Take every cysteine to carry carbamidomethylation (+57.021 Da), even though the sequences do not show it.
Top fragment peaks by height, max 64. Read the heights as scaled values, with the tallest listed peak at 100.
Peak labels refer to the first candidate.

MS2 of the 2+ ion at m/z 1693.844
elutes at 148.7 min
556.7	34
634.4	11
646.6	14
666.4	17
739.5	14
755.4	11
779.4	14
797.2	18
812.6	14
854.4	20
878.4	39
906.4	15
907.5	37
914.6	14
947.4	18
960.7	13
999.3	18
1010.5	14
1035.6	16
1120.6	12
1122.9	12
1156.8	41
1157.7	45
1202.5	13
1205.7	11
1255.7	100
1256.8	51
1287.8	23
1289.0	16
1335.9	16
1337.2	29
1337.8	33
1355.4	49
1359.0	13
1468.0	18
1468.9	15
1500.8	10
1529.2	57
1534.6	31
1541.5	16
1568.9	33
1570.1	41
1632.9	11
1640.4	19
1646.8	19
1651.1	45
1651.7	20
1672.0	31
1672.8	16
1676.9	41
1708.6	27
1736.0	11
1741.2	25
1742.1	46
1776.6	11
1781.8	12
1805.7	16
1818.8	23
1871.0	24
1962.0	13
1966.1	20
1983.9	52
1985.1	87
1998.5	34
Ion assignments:
- 739.5: y7
- 854.4: y8 +D
- 1156.8: y11 +NTS
- 1255.7: y12 +V
- 1468.0: y14 +LV
- 1568.9: y15 +T
- 1983.9: y19
- 1010.5: b10
- 1157.7: b11 +F
- 1646.8: b15
- 1818.8: b17 +GD
- 1287.8: b12-NH3
- 1500.8: b14-NH3
- 1256.8: y12 isotope
- 1468.9: y14 isotope
Peptide matches:
1. TETGLVVNVPFFVNEGDTLVVNTSDGSYVSRA - 90%
Formula: C149H232N38O52
Theoretical neutral mass: 3385.6678 Da
Bond coverage: 10 of 31
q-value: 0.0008
Protein: Elongation factor P (efp, P49778)
Location: 154-185
Taxon: Bacillus subtilis

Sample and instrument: Species: Bacillus subtilis subsp. subtilis str. 168. Sample details: strain: 168 trp+; material: cells; extract: Lys-C digest; method: LTQ Orbitrap Elite, CID. Fragmentation | CID. The fragment scans are low resolution (about ±0.5 m/z).